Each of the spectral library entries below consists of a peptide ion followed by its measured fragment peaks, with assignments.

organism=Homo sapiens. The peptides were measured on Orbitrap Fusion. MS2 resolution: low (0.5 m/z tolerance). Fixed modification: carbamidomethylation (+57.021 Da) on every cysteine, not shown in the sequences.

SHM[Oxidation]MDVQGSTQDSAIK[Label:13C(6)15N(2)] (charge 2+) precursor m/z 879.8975
225.08=100 b2
914.46=49 y9
1387.63=29 y13
1470.67=29
426.30=28 y4
618.26=27 b5
847.73=27
1042.50=27 y10
1141.61=26 y11
1256.66=26 y12
372.15=25 b3
848.47=23
1025.43=21 y10-NH3
804.53=20
308.08=19
717.34=19 b6
554.21=19
155.13=19 y1
1534.68=19 y14
915.44=18 y9 isotope
845.29=18 b7
857.46=17 y8
871.59=16
1471.73=15
197.03=15 a2
781.27=15
870.72=15 prec-H2O(2+)
541.34=14 y5
1301.58=14
1043.49=14 y10 isotope
669.34=14 y6
1388.64=14 y13 isotope
811.19=13
836.47=13 y15(2+)
208.06=13 b2-NH3
1142.62=13 y11 isotope
600.34=13 b5-H2O
653.23=13
268.22=13 y2
1535.71=12 y14 isotope
Assignment confidence: 95%

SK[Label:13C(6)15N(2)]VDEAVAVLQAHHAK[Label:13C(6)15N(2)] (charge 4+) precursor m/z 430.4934
143.12=100
571.33=37 y5
171.12=36
363.26=35 y3
602.38=35
812.50=34 y7
406.68=32 y7(2+)
691.35=29
638.38=29 b6
699.36=25 y6
455.33=23
456.28=22
209.13=20 y2-NH3
500.34=20 y4
242.18=19
813.47=18 y7 isotope
155.13=18 y1
682.40=18 y6-NH3
185.14=17
341.90=16
567.31=16 b5
226.23=15 y2
233.19=14
341.21=14
603.34=14
407.36=14
572.30=13 y5 isotope
491.73=13 y9(2+)
438.26=13 b4
389.38=13
305.36=12
639.35=12 b6 isotope
224.18=11 b2
333.09=11
275.17=11
415.17=11
346.17=11
600.40=11
316.20=11
681.39=11 y6-H2O
Assignment confidence: 99%

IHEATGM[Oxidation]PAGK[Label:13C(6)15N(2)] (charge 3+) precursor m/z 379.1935
110.09=100 immonium H
212.12=100 y2
283.01=67 y3
251.09=53 b2
137.07=52 y1-H2O
155.06=45 y1
609.30=41 b6
141.01=37
591.26=37 b6-H2O
169.05=31
190.73=29 b3(2+) or y4(2+)
194.27=26
402.90=26
362.13=25 b3-H2O or y4-H2O
267.07=22
320.23=21
252.05=21
166.03=19
592.16=18 b6-H2O isotope
368.11=18
226.06=18 b4(2+)
350.94=17
234.08=17
267.88=17
293.10=17 y6(2+)
564.44=16
314.26=16
361.04=15
175.06=15
422.23=15
295.08=15
289.22=15
223.12=14 a2
264.94=14
129.09=14
233.01=14
421.15=14
621.31=13
244.22=13
593.28=13
Assignment confidence: 99%

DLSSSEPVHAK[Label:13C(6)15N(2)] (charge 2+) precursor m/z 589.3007
201.14=100 a2
559.32=40 y5
949.44=40 y9
229.11=24 b2
363.20=23 y3
136.10=21
862.41=19 y8
950.48=18 y9 isotope
775.36=18 y7
110.10=16 immonium H
244.15=14
202.11=11
226.16=11 y2
137.15=11
776.38=9 y7 isotope
863.41=9 y8 isotope
298.11=8 b3-H2O
209.08=8 y2-NH3
560.31=8 y5 isotope
388.59=8
555.30=7
334.16=7
129.07=7
494.23=6
670.30=6 y6-H2O
688.37=6 y6
724.30=6
217.04=6
405.20=5
147.10=5
183.11=5
316.11=5 b3
175.02=5
230.03=5
159.04=5
170.99=5
379.33=5 y7-H2O(2+)
357.23=5
955.41=5
795.34=4
Assignment confidence: 99%